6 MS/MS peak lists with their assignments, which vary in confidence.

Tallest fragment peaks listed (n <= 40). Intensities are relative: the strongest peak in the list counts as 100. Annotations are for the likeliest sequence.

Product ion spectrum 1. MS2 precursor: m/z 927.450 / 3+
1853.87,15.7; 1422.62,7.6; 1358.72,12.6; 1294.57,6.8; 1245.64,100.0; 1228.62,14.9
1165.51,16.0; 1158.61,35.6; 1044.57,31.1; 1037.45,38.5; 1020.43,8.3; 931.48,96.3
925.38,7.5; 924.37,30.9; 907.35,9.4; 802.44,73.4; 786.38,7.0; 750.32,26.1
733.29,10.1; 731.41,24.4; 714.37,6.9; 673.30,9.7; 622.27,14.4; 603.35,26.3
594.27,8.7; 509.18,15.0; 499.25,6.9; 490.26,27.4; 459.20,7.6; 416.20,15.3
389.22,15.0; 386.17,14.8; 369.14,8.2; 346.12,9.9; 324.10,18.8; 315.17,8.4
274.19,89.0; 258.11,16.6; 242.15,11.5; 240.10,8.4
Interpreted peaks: -
Proposed peptide: unassigned

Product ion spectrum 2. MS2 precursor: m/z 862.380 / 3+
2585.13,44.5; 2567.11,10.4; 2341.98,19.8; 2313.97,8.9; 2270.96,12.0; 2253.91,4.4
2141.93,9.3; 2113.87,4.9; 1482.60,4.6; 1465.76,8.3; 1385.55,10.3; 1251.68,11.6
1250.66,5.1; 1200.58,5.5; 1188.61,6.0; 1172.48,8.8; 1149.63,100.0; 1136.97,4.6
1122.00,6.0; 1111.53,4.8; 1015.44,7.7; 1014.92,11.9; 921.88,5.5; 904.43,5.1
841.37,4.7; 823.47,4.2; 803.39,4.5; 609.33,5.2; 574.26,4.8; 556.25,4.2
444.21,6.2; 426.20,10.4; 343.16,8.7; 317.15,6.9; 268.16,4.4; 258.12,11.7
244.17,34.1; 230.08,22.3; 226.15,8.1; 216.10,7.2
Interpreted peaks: y2 = 244.17 | y9 = 803.39 | y10 = 904.43 | y13 = 1200.58 | y19++ = 921.88 | y20++ = 1014.92 | y21 = 2141.93 | y22++ = 1122.00 | b2 = 230.08 | b3 = 343.16 | b4 = 444.21 | b12 = 1385.55 | b13 = 1482.60 | b22 = 2270.96 | b23 = 2341.98 | y2-H2O = 226.15 | b4-H2O = 426.20 | b22-NH3 = 2253.91 | a23 = 2313.97 | precursor = 2585.13
Proposed peptide: DNLTLWTSSEAEPAQTGSGESAAPK, carrying a calcium ion in place of two protons (+37.947 Da) at an undetermined site 40%

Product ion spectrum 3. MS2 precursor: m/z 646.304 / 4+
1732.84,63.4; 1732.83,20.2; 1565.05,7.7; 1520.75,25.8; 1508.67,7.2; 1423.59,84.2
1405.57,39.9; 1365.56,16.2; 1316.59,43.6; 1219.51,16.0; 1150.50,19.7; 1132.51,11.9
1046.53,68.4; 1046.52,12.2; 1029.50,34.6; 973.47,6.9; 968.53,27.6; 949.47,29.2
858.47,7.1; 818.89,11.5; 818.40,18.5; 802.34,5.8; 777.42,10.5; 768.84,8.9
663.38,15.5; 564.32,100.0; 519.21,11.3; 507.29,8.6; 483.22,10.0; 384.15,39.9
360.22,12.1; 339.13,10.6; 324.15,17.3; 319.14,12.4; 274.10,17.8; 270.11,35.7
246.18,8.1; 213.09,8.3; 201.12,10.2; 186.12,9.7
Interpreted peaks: y2 = 246.18 | y3 = 360.22 | y4 = 507.29 | y5 = 564.32 | y6 = 663.38 | y7 = 777.42 | y9 = 949.47 | y10 = 1046.53 | b8++ = 519.21 | b9 = 1150.50 | b12 = 1423.59 | b13++ = 768.84 | y10-NH3 = 1029.50 | b10-H2O = 1219.51 | b12-H2O = 1405.57 | int(LS) = 201.12 | int(PGD) = 270.11 | int(SEG) = 274.10 | int(GFN) = 319.14 | int(PGDN) = 384.15 | int(PGDNV) = 483.22
Proposed peptide: [Carbamyl]-SVEM[Oxidation]HHEQLSEGLPGDNVGFNVK 80%

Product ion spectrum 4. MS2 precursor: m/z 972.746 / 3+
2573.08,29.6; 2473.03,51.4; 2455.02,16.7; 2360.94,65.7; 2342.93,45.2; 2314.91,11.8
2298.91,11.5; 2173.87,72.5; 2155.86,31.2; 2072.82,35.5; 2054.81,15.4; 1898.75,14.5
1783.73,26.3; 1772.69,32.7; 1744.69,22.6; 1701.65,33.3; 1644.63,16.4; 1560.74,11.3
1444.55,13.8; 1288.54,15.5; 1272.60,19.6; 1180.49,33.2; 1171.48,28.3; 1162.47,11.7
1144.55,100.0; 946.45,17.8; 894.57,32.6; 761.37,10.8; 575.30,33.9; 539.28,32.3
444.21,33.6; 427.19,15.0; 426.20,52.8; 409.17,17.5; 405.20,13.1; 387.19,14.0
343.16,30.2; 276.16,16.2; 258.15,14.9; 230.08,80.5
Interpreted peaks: y2 = 276.16 | y3 = 405.20 | y5 = 575.30 | y7 = 761.37 | y9 = 946.45 | y11 = 1144.55 | y13 = 1272.60 | y19 = 1898.75 | y21 = 2072.82 | y22 = 2173.87 | y23++ = 1180.49 | y24 = 2473.03 | b2 = 230.08 | b3 = 343.16 | b4 = 444.21 | b13 = 1444.55 | b15 = 1644.63 | b16 = 1701.65 | b17 = 1772.69 | b21 = 2155.86 | y2-H2O = 258.15 | y3-H2O = 387.19 | y21-H2O = 2054.81 | y23-NH3 = 2342.93 | y24-H2O = 2455.02 | b4-H2O = 426.20 | b5-H2O = 539.28 | a17 = 1744.69
Proposed peptide: DNLTLWTSSDSGEAEGAPTGQADAVEEK and a calcium ion in place of two protons (+37.947 Da), position not fixed by the fragments 90%

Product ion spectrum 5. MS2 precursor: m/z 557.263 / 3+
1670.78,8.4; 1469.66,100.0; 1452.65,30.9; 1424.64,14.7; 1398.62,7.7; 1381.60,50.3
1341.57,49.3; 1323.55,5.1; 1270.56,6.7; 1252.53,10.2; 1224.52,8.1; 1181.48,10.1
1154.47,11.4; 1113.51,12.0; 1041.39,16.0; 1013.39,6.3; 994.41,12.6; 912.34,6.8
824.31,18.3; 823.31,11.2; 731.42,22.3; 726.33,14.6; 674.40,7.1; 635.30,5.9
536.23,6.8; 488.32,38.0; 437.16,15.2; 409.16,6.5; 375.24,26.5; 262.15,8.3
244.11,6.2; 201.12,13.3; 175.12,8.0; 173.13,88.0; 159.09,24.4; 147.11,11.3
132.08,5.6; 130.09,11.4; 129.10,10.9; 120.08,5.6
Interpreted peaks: y1 = 147.11 | y11++ = 635.30 | y12 = 1398.62 | y13 = 1469.66 | b2 = 201.12 | b8 = 912.34 | b9 = 1041.39 | b10 = 1154.47 | b12 = 1381.60 | b13 = 1452.65 | y1-H2O = 129.10 | y1-NH3 = 130.09 | y13-H2O++ = 726.33 | a2 = 173.13 | a9 = 1013.39 | a13 = 1424.64
Proposed peptide: SIAEC[Carbamidomethyl]LAEELINAAK and a calcium ion in place of two protons (+37.947 Da), position not fixed by the fragments 90%

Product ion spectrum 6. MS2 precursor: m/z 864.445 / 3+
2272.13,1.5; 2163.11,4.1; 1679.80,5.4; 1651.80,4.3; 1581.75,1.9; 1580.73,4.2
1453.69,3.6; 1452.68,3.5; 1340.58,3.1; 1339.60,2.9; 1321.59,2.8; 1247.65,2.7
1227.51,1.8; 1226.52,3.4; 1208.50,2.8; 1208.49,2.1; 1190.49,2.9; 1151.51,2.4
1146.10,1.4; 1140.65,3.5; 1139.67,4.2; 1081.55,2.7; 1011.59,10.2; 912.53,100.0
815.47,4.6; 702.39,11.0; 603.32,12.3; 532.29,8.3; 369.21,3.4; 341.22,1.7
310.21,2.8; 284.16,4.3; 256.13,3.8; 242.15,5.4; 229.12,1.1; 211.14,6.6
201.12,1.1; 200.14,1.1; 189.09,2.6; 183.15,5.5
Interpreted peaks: y5 = 532.29 | y6 = 603.32 | y7 = 702.39 | y8 = 815.47 | y9 = 912.53 | y10 = 1011.59 | y11 = 1139.67 | y20++ = 1081.55 | b2 = 189.09 | b11 = 1226.52 | b12 = 1339.60 | b13 = 1452.68 | b14 = 1580.73 | b15 = 1679.80 | y21-H2O = 2272.13 | b3-H2O = 284.16 | b11-H2O = 1208.50 | b12-H2O = 1321.59 | int(PL-CO) = 183.15 | int(SI) = 201.12 | int(PL) = 211.14 | int(IQ) = 242.15 | int(VPL) = 310.21 | int(LQV) = 341.22 | b13 iso1 = 1453.69
Proposed peptide: TSIQDQDELSSLLQVPLVAGSVNR plus a sodium ion in place of a proton (+21.982 Da), site not determined 40%

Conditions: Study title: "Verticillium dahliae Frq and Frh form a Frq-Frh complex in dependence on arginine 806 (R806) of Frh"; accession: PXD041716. Species: Verticillium dahliae JR2. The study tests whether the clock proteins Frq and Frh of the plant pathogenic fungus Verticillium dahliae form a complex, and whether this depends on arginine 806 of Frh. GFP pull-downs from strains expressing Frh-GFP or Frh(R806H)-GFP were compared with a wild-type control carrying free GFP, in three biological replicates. Mycelia grown 2 days in simulated xylem medium in light; GFP-trap pull-down; chloroform-methanol extraction; trypsin digestion with RapiGest; StageTip cleanup; LC-MS/MS on Q Exactive HF (HCD); MaxQuant/Perseus label-free analysis. Proteins were subjected to digestion with trypsin. Instrument for these spectra: Q Exactive HF. Fragments with a clear isotope pattern were recalculated as singly charged ions.